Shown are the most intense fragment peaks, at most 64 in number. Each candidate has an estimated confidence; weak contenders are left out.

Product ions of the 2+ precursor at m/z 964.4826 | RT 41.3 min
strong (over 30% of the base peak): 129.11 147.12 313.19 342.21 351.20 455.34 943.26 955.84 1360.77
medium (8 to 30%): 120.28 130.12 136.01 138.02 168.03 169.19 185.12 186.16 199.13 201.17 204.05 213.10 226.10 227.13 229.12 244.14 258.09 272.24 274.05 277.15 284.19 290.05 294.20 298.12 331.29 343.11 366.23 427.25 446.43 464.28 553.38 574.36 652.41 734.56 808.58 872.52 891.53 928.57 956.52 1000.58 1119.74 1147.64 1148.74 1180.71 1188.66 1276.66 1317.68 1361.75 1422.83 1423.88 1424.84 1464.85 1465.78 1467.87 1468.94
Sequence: (carb)-IRPGEFEQFESTIGFK
ID confidence: 60%
Other possibilities: none
Fragment matches:
m/z 147.12: y1
m/z 294.20: y2
m/z 351.20: y3
m/z 464.28: y4
m/z 652.41: y6
m/z 928.57: y8
m/z 808.58: y14^2+
m/z 313.19: b2
m/z 872.52: b7
m/z 1000.58: b8
m/z 1147.64: b9
m/z 574.36: b9^2+
m/z 1276.66: b10
m/z 891.53: b15^2+
m/z 277.15: y2-NH3
m/z 129.11: a1
m/z 955.84: precursor-H2O^2+
m/z 1148.74: b9 M+1

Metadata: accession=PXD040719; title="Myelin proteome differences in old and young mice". Sample origin: Mus musculus. Sample conditions: strain: C57BL/6J; material: sciatic nerve myelin fraction (pooled nerves); extract: myelin isolated by sucrose gradient ultracentrifugation. Protease: trypsin. Instrument used: Orbitrap Fusion Lumos. Fragmentation used: HCD. Fragment masses are of low resolution, good to about 0.5 m/z.